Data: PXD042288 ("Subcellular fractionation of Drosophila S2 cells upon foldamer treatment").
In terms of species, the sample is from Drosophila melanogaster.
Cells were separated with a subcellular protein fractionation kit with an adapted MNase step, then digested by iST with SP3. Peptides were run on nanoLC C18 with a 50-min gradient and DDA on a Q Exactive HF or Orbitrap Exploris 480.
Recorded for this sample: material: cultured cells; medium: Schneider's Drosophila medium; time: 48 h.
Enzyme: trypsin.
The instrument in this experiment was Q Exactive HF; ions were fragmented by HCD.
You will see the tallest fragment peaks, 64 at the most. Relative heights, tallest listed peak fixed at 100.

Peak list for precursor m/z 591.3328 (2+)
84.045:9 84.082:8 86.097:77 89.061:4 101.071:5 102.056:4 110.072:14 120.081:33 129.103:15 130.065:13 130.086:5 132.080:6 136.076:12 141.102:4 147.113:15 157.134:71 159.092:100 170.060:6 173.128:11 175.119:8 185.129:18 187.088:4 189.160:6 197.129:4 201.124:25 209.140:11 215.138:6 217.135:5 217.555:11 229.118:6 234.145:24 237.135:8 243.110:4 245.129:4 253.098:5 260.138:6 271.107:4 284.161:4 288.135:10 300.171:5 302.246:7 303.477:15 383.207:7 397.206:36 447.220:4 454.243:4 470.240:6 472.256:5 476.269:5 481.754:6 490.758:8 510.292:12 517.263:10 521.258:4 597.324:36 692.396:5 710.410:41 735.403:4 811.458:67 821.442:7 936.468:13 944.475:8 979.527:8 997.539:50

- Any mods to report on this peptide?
  None to report.

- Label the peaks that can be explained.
  y1 147.11
y2 234.15
y3 397.21
y4 510.29
y5 597.32
y6 710.41
y7 811.46
y8 997.54
b2 185.13
b4 472.26
y1-H2O 129.10
y1-NH3 130.09
y6-H2O 692.40
y8-H2O 979.53
y8-NH3^2 490.76
b4-H2O 454.24
a2 157.13
int LS-CO 173.13
int TL-H2O 197.13
int LS 201.12
int TL 215.14
int WT-CO 260.14
int WT 288.14
int LW 300.17
imm K-NH3 84.08
imm L/I 86.10
imm Y 136.08
imm W 159.09

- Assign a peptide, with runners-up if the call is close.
  1) ALWTLSIYSK | 0.99

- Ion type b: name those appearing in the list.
  b2 and b4.

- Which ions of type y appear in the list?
  y1, y2, y3, y4, y5, y6, y7 and y8.

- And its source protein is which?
  Importin-9 (Ipo9, Q9VGP4), residues 487 to 496.

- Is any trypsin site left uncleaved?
  Missed cleavages: none.